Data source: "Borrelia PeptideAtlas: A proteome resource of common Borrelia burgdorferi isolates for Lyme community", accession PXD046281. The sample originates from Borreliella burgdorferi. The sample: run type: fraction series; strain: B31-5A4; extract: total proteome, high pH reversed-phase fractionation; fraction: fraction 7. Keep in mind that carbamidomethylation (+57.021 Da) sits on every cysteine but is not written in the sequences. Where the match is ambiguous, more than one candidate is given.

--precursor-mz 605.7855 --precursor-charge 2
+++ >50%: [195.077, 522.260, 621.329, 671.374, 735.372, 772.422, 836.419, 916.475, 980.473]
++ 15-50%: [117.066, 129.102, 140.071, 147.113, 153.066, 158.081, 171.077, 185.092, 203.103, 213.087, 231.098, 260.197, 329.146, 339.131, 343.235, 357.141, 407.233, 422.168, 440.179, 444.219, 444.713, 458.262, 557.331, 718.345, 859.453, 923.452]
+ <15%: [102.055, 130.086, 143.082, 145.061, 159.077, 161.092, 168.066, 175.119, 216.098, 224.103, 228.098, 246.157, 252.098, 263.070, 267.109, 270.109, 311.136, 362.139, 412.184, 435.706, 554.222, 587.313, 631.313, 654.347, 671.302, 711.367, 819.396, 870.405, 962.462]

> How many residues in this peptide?
Number of residues: 11.

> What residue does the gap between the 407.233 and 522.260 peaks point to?
Gap: 115.027 | Match: aspartate (D) | Residue mass: 115.027

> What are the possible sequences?
ETGSTNVDM[Oxidation]LK, probability 0.99

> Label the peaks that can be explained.
522.260 = y4; 735.372 = y6; 980.473 = y9; 916.475 = y9-CH4SO; 836.419 = y7; 621.329 = y5; 671.374 = y6-CH4SO; 772.422 = y7-CH4SO; 203.103 = a2; 213.087 = b2-H2O; 458.262 = y4-CH4SO; 407.233 = y3; 923.452 = y8; 557.331 = y5-CH4SO; 147.113 = y1; 117.066 = GS-CO internal; 329.146 = NVD internal; 357.141 = b4-H2O; 129.102 = y1-H2O; 231.098 = b2; 260.197 = y2; 718.345 = y6-NH3; 859.453 = y8-CH4SO; 343.235 = y3-CH4SO; 270.109 = b3-H2O; 102.055 = a1; 130.086 = y1-NH3; 216.098 = TN internal; 145.061 = GS internal; 263.070 = DM[Oxidation] internal; 962.462 = y9-H2O; 671.302 = b7-H2O; 159.077 = TG internal; 362.139 = VDM[Oxidation] internal; 819.396 = y7-NH3

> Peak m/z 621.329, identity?
At m/z 621.329 the ion is y5, which denotes the last 5 residues (VDMLK), charge 1+.